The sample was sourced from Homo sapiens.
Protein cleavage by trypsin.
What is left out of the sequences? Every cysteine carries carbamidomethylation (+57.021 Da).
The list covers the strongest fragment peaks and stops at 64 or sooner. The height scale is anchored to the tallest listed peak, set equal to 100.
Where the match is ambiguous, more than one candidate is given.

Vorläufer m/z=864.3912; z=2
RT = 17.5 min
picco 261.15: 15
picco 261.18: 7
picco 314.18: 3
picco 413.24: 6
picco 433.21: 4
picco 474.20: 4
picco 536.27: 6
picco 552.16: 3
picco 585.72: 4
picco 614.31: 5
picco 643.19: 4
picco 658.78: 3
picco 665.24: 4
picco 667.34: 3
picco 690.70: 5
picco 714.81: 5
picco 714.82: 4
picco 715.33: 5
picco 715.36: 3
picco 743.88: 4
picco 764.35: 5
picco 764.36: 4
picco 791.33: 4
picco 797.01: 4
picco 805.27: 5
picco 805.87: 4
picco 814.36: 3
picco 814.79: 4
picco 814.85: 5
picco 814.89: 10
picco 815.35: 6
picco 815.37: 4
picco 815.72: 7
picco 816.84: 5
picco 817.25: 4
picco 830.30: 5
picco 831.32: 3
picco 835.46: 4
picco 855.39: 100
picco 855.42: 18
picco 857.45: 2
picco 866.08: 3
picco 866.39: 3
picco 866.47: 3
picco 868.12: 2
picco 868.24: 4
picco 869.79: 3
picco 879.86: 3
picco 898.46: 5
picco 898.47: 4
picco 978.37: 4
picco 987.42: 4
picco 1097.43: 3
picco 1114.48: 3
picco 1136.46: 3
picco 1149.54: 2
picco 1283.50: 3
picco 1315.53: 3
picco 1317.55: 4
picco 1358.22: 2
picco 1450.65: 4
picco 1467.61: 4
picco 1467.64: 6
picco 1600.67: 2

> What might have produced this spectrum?
EAVLSNQRPGY[Phospho]GDNK 0.99

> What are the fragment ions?
261.15 (y2), 433.21 (y4), 830.30 (y7), 1114.48 (y9), 1315.53 (y11), 714.82 (y12++), 764.35 (y13++), 413.24 (b4), 614.31 (b6), 898.47 (b8), 1467.64 (b13), 791.33 (b14++), 1097.43 (y9-NH3), 855.39 (parent-H2O++), 715.33 (y12++ M+1)

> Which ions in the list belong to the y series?
y2, y4, y7, y9, y11, y12 and y13.

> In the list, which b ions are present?
b4, b6, b8, b13 and b14.

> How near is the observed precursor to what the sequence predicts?
The mass error is +0.2 ppm, as the calculated m/z is 864.3911.

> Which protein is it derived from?
Homeobox protein Hox-B9 (HOXB9, P17482), residues 145 to 159.